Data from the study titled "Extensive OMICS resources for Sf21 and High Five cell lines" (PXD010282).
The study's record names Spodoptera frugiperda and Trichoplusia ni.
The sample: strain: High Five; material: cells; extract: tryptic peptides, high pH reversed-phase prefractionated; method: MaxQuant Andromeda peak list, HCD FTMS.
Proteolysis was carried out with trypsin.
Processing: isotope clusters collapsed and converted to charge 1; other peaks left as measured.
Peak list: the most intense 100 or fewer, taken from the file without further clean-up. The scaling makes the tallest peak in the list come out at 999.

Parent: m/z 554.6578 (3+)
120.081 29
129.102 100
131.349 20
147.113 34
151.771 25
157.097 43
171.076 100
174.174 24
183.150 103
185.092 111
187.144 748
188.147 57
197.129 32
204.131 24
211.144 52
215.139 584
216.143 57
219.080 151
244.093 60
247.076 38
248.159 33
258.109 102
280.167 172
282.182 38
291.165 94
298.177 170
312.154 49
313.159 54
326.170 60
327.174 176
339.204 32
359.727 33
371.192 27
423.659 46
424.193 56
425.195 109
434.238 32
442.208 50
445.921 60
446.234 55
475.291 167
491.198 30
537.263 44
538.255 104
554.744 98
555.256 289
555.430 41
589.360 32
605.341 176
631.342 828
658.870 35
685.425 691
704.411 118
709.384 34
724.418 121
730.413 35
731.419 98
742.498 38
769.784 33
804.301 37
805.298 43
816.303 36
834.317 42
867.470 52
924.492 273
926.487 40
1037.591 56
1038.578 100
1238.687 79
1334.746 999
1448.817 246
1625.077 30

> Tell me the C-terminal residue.
Lysine [K].

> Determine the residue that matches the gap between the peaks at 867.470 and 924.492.
The gap comes to 57.022. The residue that fits is glycine (G), residue mass 57.021.

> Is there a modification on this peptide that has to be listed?
No reportable modification.

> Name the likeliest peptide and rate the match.
TLLPSILGHVPAGASTK [confident]

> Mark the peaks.
y14 at 1334.746, y7 at 631.342, a2 at 187.144, b2 at 215.139, y10 at 924.492, internal PSILGH at 605.341, internal LPS-H2O at 280.167, internal LPS at 298.177, y15^2+ at 724.418, internal PS at 185.092, internal LP-CO at 183.150, y1-H2O at 129.102, b2 13C at 216.143, a2 13C at 188.147, y9 at 867.470, internal LP at 211.144, internal PS-CO at 157.097, y8 at 730.413, y14-H2O^2+ at 658.870, y1 at 147.113, y2 at 248.159, y9^2+ at 434.238, b2-H2O at 197.129

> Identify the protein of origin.
Gastric triacylglycerol lipase-like (LOC113500131, A0A7E5W7L1, Trichoplusia ni), residues 414 to 430.

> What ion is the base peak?
The ion observed at m/z 1334.746 is y14. It represents the last 14 residues (PSILGHVPAGASTK), charge 1+.

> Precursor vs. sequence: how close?
The computed m/z is 554.6577; the error is therefore +0.2 ppm.

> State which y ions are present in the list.
y1, y2, y7, y8, y9, y10, y14 and y15.